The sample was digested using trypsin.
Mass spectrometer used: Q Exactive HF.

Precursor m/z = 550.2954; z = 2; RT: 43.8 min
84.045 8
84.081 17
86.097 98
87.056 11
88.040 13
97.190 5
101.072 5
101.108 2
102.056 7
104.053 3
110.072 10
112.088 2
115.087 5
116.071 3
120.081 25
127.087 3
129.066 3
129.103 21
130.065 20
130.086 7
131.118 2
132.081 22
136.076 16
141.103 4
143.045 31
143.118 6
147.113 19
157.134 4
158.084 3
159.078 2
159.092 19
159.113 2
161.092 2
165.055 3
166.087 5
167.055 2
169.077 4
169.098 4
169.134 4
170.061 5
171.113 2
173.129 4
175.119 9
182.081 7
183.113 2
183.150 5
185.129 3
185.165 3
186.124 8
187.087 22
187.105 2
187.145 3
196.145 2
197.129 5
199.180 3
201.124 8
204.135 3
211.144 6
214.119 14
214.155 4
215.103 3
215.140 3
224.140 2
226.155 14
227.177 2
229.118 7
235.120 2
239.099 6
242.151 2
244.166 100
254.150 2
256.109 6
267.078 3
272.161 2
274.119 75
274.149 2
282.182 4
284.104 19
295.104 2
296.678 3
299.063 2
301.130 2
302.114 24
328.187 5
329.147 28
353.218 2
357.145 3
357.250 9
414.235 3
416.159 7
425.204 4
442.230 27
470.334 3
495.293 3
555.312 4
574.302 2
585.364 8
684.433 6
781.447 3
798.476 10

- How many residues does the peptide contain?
  Residues: 9.

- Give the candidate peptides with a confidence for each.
  DWNVDLIPK (prob. 99%)

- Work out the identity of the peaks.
  m/z 147.113: y1 +K
m/z 244.166: y2 +P
m/z 357.250: y3 +I
m/z 470.334: y4 +L
m/z 585.364: y5 +D
m/z 684.433: y6 +V
m/z 798.476: y7 +N
m/z 302.114: b2 +DW
m/z 416.159: b3 +N
m/z 129.103: y1-H2O
m/z 130.086: y1-NH3
m/z 226.155: y2-H2O
m/z 781.447: y7-NH3
m/z 284.104: b2-H2O
m/z 88.040: a1
m/z 274.119: a2
m/z 183.150: int(IP-CO)
m/z 186.124: int(NV-CO)
m/z 199.180: int(LI-CO)
m/z 201.124: int(DL-CO)
m/z 211.144: int(IP)
m/z 214.119: int(NV)
m/z 215.103: int(VD)
m/z 227.177: int(LI)
m/z 229.118: int(DL)
m/z 301.130: int(WN)
m/z 328.187: int(VDL)
m/z 329.147: int(NVD)
m/z 442.230: int(NVDL)
m/z 84.081: Imm-K-NH3
m/z 86.097: Imm-L/I
m/z 87.056: Imm-N
m/z 101.108: Imm-K
m/z 159.092: Imm-W